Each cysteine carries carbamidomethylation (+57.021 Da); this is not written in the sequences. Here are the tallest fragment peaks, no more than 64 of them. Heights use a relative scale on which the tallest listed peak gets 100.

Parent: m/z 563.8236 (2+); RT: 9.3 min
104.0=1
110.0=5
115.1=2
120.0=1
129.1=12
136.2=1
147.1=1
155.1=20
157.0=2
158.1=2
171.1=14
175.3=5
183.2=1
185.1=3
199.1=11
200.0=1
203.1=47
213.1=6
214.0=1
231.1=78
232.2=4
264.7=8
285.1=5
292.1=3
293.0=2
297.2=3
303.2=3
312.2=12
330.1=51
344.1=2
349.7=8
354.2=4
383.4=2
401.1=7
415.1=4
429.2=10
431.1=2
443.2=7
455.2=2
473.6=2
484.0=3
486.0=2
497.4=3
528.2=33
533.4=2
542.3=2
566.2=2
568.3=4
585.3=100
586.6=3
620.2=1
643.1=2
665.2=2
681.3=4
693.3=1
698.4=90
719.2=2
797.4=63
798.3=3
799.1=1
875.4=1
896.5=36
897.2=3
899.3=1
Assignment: VMVVLGPQAGR (very strong)
Share of listed intensity explained: 80%
Backbone bonds with an ion: 7 of 10
Peak assignments: 303.2 = y3 | 431.1 = y4 | 528.2 = y5 | 264.7 = y5++ | 585.3 = y6 | 698.4 = y7 | 349.7 = y7++ | 797.4 = y8 | 896.5 = y9 | 231.1 = b2 | 330.1 = b3 | 429.2 = b4 | 542.3 = b5 | 285.1 = y3-H2O | 568.3 = y6-NH3 | 681.3 = y7-NH3 | 213.1 = b2-H2O | 312.2 = b3-H2O | 203.1 = a2 | 401.1 = a4 | 104.0 = imm. M | 798.3 = y8 isotope

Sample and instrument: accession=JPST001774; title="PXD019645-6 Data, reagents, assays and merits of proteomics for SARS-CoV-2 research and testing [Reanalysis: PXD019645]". The peptides result from digestion with trypsin. Source instrument: Orbitrap Fusion Lumos. Expect fragment mass errors of up to 0.5 m/z.